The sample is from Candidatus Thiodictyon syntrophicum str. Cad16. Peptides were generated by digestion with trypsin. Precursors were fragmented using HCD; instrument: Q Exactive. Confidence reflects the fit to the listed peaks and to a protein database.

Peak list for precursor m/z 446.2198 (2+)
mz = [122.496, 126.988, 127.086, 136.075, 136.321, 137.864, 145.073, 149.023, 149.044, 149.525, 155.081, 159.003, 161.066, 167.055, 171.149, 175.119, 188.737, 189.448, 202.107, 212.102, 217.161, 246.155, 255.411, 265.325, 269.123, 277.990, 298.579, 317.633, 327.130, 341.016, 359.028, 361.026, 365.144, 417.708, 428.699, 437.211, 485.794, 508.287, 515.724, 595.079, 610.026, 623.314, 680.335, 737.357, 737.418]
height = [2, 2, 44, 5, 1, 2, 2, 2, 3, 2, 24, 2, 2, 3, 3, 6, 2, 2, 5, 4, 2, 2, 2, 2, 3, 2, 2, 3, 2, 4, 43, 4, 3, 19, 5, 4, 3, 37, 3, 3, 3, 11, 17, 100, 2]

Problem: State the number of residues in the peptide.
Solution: Residues: 9.

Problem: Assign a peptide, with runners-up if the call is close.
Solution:
- GPGGDYVAR (99%)

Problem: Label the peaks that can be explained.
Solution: 737.357 y7 | 127.086 a2 | 508.287 y4 | 155.081 b2 | 417.708 y8²⁺ | 680.335 y6 | 623.314 y5 | 175.119 y1 | 136.075 immonium Y | 212.102 b3 | 437.211 prec-H2O²⁺ | 269.123 b4 | 327.130 internal-PGGD | 246.155 y2

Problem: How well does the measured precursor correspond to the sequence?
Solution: We calculate m/z 446.2196, so the error is +0.5 ppm.

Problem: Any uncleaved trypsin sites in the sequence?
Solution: Count: 0.

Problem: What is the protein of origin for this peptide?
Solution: Uncharacterized protein (THSYN_31835, A0A2K8UJ11), residues 122 to 130.